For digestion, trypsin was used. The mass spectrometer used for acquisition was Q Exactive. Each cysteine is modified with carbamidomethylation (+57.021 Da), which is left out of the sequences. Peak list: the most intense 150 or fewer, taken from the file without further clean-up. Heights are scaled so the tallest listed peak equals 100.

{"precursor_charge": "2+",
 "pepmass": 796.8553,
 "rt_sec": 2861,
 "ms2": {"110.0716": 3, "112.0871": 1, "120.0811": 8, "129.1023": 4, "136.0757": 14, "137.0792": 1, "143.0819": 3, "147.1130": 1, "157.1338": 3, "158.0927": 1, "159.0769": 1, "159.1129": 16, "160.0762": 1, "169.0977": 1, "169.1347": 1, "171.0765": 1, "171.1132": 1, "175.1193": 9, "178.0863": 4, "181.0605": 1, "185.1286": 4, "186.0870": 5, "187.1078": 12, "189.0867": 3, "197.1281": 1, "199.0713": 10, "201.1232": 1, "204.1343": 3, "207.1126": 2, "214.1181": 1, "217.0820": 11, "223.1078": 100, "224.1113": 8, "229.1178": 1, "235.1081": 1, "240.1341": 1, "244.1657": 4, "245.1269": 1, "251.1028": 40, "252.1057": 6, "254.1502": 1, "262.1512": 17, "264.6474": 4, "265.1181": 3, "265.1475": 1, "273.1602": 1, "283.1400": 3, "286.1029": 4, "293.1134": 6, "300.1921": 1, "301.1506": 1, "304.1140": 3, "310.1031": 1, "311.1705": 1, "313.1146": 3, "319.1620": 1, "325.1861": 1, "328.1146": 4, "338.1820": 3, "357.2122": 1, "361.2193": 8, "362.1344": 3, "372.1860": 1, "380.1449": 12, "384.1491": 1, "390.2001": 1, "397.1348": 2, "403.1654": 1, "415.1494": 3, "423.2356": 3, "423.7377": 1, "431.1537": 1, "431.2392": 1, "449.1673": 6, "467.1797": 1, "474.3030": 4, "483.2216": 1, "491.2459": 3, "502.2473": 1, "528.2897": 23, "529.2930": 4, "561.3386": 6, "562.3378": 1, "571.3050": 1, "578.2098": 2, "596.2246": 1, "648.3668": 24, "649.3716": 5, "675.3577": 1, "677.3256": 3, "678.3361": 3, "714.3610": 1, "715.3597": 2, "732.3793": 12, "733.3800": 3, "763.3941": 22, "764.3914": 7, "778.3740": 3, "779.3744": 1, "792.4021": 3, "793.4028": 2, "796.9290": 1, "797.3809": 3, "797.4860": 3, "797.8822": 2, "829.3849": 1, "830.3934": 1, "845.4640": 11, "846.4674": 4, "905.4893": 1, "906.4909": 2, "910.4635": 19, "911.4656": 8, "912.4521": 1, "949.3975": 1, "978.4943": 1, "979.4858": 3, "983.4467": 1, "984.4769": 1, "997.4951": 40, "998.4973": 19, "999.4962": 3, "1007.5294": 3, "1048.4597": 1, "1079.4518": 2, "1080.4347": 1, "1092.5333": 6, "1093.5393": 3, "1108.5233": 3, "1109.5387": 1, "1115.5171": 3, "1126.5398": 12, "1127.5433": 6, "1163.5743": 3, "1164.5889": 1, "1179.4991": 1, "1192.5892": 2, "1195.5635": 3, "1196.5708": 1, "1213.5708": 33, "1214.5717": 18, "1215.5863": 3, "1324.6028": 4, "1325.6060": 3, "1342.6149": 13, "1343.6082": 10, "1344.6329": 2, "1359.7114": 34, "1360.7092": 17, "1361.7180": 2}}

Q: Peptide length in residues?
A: Residues: 14.

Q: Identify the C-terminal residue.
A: It is arginine (R).

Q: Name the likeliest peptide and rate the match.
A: SYESESFDSSLVSR
Probability correct: 0.99

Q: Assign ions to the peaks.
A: 175.12 is y1; 262.15 is y2; 361.22 is y3; 474.30 is y4; 561.34 is y5; 648.37 is y6; 763.39 is y7; 910.46 is y8; 997.50 is y9; 1126.54 is y10; 1213.57 is y11; 1342.61 is y12; 251.10 is b2; 380.14 is b3; 467.18 is b4; 596.22 is b5; 158.09 is y1-NH3; 245.13 is y2-NH3; 979.49 is y9-H2O; 1108.52 is y10-H2O; 1195.56 is y11-H2O; 1324.60 is y12-H2O; 362.13 is b3-H2O; 449.17 is b4-H2O; 578.21 is b5-H2O; 223.11 is a2; 159.11 is VS-CO internal; 169.10 is VS-H2O internal; 187.11 is VS internal; 189.09 is ES-CO internal; 199.07 is ES-H2O internal; 201.12 is SL internal; 207.11 is SF-CO internal; 217.08 is ES internal; 235.11 is SF internal; 265.12 is YE-CO internal; 286.10 is SES-H2O internal; 293.11 is YE internal; 300.19 is SLV internal; 304.11 is SES internal; 112.09 is imm R-NH3; 120.08 is imm F; 136.08 is imm Y; 137.08 is imm Y iso1; 224.11 is a2 iso1; 252.11 is b2 iso1; 562.34 is y5 iso1; 649.37 is y6 iso1; 764.39 is y7 iso1; 911.47 is y8 iso1; 998.50 is y9 iso1; 999.50 is y9 iso2; 1127.54 is y10 iso1; 1196.57 is y11-H2O iso1; 1214.57 is y11 iso1; 1325.61 is y12-H2O iso1; 1343.61 is y12 iso1

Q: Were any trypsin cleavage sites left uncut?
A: Zero.

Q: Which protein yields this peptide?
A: Imelysin-like domain-containing protein (MXAN_5025, Q1D2E3), residues 179 to 192.